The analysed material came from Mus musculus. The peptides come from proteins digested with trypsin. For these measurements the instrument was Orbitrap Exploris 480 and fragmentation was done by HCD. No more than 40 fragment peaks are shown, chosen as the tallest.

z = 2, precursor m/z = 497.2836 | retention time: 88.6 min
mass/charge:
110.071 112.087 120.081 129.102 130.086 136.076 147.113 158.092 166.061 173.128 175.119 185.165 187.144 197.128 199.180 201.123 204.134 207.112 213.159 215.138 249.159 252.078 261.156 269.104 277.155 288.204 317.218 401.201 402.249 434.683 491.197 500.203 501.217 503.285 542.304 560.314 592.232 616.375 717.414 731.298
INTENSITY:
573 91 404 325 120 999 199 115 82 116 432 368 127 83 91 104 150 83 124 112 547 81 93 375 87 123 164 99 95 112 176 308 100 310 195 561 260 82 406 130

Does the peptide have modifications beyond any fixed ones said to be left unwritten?
No, none.

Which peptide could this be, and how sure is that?
  YITIGELGK (confidence 99%)

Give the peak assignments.
129.102 → y1-H2O
130.086 → y1-NH3
136.076 → immonium Y
147.113 → y1
204.134 → y2
249.159 → a2
277.155 → b2
317.218 → y3
401.201 → int TIGE
503.285 → y5
717.414 → y7

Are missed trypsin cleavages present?
Missed sites: 0.